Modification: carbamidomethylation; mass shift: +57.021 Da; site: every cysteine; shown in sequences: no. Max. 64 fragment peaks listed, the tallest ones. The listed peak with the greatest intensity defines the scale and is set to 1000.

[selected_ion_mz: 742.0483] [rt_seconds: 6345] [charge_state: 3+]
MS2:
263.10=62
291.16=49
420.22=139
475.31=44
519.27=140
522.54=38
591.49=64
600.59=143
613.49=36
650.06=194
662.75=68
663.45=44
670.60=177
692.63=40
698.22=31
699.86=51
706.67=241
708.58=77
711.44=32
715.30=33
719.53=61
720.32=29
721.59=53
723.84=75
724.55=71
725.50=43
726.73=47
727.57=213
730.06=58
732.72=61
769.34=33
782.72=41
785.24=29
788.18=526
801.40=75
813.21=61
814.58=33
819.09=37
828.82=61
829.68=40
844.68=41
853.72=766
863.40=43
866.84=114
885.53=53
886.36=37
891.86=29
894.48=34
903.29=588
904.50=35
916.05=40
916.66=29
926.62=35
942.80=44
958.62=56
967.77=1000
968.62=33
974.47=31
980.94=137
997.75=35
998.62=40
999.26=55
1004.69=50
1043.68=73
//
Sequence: (+26)-TYEVMYIVRPNIEEDAKK
Reliability: 85%
PTMs: an acetaldehyde adduct on the N-terminus | Calculated monoisotopic mass: 2223.1246 Da | Cleavages seen: 9 of 17 | Protein match: Small ribosomal subunit protein bS6 (rpsF, A6QE47) | Organism: Staphylococcus aureus
What each peak is:
719.53,y6
1043.68,y9
600.59,y10 2+
650.06,y11 2+
706.67,y12 2+
788.18,y13 2+
853.72,y14 2+
903.29,y15 2+
967.77,y16 2+
291.16,b2
420.22,b3
519.27,b4

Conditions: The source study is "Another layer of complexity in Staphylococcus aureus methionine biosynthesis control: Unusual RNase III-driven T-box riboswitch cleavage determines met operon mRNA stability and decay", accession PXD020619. Sample organism: Staphylococcus aureus subsp. aureus str. Newman. enzyme=trypsin. Precursors were fragmented using CID. Fragment masses are of low resolution, good to about 0.5 m/z.